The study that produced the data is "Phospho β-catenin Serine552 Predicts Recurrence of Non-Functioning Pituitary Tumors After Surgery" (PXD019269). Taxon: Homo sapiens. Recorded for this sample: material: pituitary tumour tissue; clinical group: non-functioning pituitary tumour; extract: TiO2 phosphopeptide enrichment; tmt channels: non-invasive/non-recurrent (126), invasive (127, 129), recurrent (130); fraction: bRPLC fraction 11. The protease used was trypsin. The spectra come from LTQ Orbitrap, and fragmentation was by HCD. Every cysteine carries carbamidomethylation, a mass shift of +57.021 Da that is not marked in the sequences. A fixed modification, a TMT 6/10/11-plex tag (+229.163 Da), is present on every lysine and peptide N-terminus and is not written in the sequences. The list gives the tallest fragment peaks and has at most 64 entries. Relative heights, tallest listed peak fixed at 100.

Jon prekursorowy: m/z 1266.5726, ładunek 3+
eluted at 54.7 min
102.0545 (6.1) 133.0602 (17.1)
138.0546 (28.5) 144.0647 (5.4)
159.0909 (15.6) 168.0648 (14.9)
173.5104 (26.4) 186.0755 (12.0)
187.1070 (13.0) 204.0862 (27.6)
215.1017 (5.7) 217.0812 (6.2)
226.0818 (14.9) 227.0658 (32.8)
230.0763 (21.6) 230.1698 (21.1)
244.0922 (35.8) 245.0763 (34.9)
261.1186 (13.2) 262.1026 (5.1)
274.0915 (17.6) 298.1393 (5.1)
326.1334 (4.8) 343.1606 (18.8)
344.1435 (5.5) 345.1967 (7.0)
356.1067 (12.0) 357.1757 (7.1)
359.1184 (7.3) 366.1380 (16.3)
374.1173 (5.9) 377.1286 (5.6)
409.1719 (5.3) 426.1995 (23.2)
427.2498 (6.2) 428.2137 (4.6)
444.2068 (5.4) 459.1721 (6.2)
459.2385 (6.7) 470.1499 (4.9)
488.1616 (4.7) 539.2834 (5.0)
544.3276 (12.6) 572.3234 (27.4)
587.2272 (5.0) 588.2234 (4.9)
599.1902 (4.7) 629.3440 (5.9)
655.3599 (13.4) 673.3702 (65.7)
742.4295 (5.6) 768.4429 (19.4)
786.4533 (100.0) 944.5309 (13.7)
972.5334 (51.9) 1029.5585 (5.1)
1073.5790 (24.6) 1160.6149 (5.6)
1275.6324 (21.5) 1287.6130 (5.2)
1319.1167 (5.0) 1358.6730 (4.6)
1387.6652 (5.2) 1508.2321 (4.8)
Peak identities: 133.0602 y1 +N | 262.1026 y2 +E | 377.1286 y3 +D | 345.1967 b1 +D | 459.2385 b2 +N | 572.3234 b3 +L | 673.3702 b4 +T | 786.4533 b5 +L | 972.5334 b6 +W | 1073.5790 b7 +T | 1160.6149 b8 +S | 1275.6324 b9 +D | 1319.1167 b19++ | 244.0922 y2-H2O | 245.0763 y2-NH3 | 359.1184 y3-H2O | 488.1616 y4-H2O | 587.2272 y5-H2O | 655.3599 b4-H2O | 768.4429 b5-H2O | 1358.6730 b10-CH4SO | 544.3276 a3 | 944.5309 a6 | 187.1070 internal DV-CO | 215.1017 internal DV | 230.0763 internal GDG | 326.1334 internal DVE-H2O | 343.1606 internal QDV | 344.1435 internal DVE | 356.1067 internal EDE-H2O | 357.1757 internal LQD | 374.1173 internal EDE | 428.2137 internal ALQD | 459.1721 internal DVED | 102.0545 immonium E | 159.0909 immonium W | 230.1698 whole tag
Peptide call: DNLTLWTSDM(ox)QGDGEEQNKEALQDVEDEN - 90%
Chemical formula: C151[13C]8H247N39[15N]2O64S; Theoretical neutral mass: 3796.7263 Da; Mass error: -8.0 ppm; Explained intensity: 67%; Backbone bonds with an ion: 13 of 28; Protein match: 14-3-3 protein epsilon (YWHAE, P62258); Protein positions: 226-254; Organism: Homo sapiens; Residues the ladder does not order: M10-K19, E20-E26